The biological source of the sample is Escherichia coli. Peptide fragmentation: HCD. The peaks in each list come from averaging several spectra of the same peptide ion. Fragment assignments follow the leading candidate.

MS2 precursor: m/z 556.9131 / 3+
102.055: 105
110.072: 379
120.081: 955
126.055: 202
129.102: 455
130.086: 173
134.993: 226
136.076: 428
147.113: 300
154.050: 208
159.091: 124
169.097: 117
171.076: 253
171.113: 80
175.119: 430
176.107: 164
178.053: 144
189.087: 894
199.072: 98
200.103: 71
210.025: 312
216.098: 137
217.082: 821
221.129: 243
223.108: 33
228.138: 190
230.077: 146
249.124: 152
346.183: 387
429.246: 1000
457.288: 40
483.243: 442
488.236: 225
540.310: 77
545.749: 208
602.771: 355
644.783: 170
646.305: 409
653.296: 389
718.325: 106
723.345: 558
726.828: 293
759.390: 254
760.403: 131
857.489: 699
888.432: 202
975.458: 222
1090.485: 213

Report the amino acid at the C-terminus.
Arginine, i.e. R.

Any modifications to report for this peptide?
The answer is no.

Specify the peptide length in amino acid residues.
14 residues in total.

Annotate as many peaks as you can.
175.119 y1 | 346.183 y3 | 483.243 y4 | 646.305 y5 | 759.390 y6 | 888.432 y7 | 975.458 y8 | 488.236 y8^2 | 1090.485 y9 | 545.749 y9^2 | 602.771 y10^2 | 653.296 y11^2 | 726.828 y12^2 | 217.082 b2 | 644.783 y11-17^2 | 199.072 b2-18 | 189.087 a2 | 216.098 internal TN | 221.129 internal FT-28 | 230.077 internal ND | 249.124 internal FT | 102.055 imm. E | 110.072 imm. H | 120.081 imm. F | 136.076 imm. Y | 760.403 y6+i

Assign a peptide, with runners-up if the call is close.
1. SEFTNDSELYHGNR [confident]

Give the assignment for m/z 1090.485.
Assignment for m/z 1090.485: y9, i.e. the last 9 residues (DSELYHGNR), charge 1+.

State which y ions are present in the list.
y1, y3, y4, y5, y6, y7, y8, y9, y10, y11 and y12.